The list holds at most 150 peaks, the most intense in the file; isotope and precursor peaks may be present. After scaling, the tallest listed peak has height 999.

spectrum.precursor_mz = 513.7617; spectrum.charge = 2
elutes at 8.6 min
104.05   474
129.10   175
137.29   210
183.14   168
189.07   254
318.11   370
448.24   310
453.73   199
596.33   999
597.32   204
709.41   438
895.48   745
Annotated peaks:
104.05,imm M
189.07,b2
318.11,b3
448.24,y8 2+
596.33,y5
709.41,y6
895.48,y8
Leading candidate: MGELGQVHR
Certainty: 0.99
Modifications: none; Elemental formula: C42H71N15O13S; Share of listed intensity explained: 79%; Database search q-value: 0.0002; Protein: Threonine--tRNA ligase (thrS, A0A4P9C758); Residues: 353-361; Species: Eubacterium maltosivorans; Observed mass: 1025.509 Da

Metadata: Species of origin: Eubacterium maltosivorans. Recorded for this sample: material: cells; medium: basal medium with 2.5 g/L peptone and 2.5 g/L yeast extract; time: late exponential phase. The peptides result from digestion with trypsin. Fragmentation: HCD; instrument: Orbitrap Exploris 480.